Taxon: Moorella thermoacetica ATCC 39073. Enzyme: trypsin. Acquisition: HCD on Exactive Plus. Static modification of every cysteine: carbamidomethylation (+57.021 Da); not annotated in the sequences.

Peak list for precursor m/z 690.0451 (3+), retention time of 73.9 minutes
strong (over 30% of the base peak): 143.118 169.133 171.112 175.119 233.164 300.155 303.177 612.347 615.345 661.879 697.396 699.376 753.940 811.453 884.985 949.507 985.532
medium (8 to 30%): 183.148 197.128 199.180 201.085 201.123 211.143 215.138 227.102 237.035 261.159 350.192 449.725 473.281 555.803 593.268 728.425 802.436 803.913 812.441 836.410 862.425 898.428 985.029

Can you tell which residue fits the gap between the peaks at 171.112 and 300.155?
Gap: 129.043 | Match: glutamate (E) | Residue mass: 129.043

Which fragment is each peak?
175.119 = y_1 +R, 303.177 = y_3 +GA, 555.803 = y_11^2, 612.347 = y_12^2 +L, 661.879 = y_13^2 +V, 697.396 = y_14^2 +A, 753.940 = y_15^2 +L, 811.453 = y_16^2 +D, 884.985 = y_17^2 +F, 949.507 = y_18^2 +E, 985.029 = y_19^2 +A, 171.112 = b_2 +VA, 300.155 = b_3 +E, 143.118 = a_2, 201.085 = internal AE, 985.532 = y_19^2 13C

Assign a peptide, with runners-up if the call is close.
1) VAEFDLAVLATGLRPPDGAR (high)

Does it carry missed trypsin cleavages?
Zero.

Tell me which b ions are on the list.
b2 and b3.

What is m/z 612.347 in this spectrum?
The peak at m/z 612.347 is y_12^2: the last 12 residues (LATGLRPPDGAR), charge 2+.